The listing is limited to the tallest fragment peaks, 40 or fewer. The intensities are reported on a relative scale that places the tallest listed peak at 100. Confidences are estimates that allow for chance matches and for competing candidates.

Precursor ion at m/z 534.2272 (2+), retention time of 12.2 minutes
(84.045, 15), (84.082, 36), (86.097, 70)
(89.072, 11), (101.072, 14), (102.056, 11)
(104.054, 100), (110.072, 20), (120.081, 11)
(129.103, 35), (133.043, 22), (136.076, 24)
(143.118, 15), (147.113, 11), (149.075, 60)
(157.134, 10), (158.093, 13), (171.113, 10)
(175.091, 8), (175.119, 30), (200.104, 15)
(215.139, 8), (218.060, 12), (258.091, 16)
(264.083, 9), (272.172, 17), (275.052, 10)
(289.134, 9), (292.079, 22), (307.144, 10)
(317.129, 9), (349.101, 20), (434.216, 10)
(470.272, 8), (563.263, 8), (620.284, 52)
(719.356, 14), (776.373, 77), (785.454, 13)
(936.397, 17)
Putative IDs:
1. MC(cam)GVGEQMR (confidence 99%)
Modified residues: carbamidomethylation on C2 | Elemental formula: C40H70N14O14S3 | Error: +3.8 ppm | Share of listed intensity explained: 53% | Backbone bonds with an ion: 7 of 8 | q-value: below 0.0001 | From protein: Inositol 1,4,5-trisphosphate-gated calcium channel ITPR3 (Itpr3, P70227) | Location: 1182-1190 | Taxon: Mus musculus | Residues whose order the peaks leave open: Q7-M8
Interpreted peaks: 84.045 -> imm E-H2O; 101.072 -> imm Q; 102.056 -> imm E; 104.054 -> imm M; 133.043 -> imm C(cam); 158.093 -> y1-NH3; 175.119 -> y1; 218.060 -> internal C(cam)G; 264.083 -> a2; 289.134 -> y2-NH3; 292.079 -> b2; 317.129 -> internal C(cam)GV; 349.101 -> b3; 434.216 -> y3; 563.263 -> y4; 620.284 -> y5; 719.356 -> y6; 776.373 -> y7; 936.397 -> y8

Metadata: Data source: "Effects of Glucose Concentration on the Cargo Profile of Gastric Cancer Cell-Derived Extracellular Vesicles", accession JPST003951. Species of origin: Mus musculus. Sample conditions: strain: GAN-KP gastric cancer cells; material: extracellular vesicles from conditioned medium. Protease for the digest: trypsin. Mass spectrometer used: Q Exactive.